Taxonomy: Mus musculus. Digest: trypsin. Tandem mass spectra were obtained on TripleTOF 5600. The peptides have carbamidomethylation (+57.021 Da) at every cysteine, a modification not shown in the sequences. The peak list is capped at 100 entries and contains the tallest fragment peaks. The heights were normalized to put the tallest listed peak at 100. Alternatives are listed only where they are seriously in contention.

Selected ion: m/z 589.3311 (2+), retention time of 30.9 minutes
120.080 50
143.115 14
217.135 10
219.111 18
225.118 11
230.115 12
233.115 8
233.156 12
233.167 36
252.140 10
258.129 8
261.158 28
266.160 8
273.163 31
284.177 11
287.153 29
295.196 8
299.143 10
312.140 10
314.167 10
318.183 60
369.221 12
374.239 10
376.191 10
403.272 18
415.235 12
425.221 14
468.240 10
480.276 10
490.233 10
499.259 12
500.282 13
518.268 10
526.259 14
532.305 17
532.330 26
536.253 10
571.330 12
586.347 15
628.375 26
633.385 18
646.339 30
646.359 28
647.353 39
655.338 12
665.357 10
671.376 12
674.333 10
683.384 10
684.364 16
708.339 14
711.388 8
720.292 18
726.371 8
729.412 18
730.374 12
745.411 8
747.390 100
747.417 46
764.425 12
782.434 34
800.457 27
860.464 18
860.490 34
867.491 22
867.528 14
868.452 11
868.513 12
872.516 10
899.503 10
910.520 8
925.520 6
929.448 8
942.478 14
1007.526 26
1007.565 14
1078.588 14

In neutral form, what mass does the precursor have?
1176.648 Da, calculated as (m/z − 1.00728) × 2.

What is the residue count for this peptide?
Length: 13 residues.

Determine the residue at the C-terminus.
It is lysine (K).

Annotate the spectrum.
120.08 -> Imm-F, 318.18 -> b(3)+, 374.24 -> y(4)+, 532.31 -> b(5)+, 571.33 -> b(6)-H2O+, 646.36 -> b(7)+, 730.37 -> y(9)-NH3+, 747.39 -> y(9)+, 860.49 -> y(10)+, 1007.57 -> y(11)+, 1078.59 -> y(12)+

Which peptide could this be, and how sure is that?
* VAFITGGGTGLGK (prob. 98%)